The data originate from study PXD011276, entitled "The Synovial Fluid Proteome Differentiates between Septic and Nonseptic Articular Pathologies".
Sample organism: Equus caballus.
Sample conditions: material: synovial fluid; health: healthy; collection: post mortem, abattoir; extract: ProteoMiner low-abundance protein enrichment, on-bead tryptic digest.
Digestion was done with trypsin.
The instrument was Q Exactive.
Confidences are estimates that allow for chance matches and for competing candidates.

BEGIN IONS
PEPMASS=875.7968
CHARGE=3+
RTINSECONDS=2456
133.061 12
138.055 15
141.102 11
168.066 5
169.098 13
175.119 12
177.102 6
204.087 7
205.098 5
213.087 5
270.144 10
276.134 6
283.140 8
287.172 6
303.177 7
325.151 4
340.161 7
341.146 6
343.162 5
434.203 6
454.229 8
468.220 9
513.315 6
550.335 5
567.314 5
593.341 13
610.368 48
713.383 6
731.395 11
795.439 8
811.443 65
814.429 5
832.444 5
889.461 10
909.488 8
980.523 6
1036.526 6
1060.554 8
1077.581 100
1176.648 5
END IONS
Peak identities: y1 +R 175.119, y2 +Q 303.177, y4 +PI 513.315, y5 +P 610.368, y8 +NGQ 909.488, y9 +A 980.523, y10 +P 1077.581, y11 +V 1176.648, b2 +[+57.0215]-TK 287.172, b6 731.395, b7 +T 832.444, b8 +G 889.461, b9 +F 1036.526, y5-NH3 593.341, y10-NH3 1060.554, b2-NH3 270.144, b6-H2O 713.383, b7-H2O 814.429, internal-PA-CO 141.102, internal-PA 169.098, internal-GF-CO 177.102, internal-GF 205.098, internal-FQ 276.134, internal-PAN 283.140, internal-PANG 340.161, internal-QVD 343.162, internal-TGFQ 434.203, internal-PANGQ 468.220
Putative peptide: [+57.0215]-TKTETITGFQVDAVPANGQPPIQR
How sure: 0.70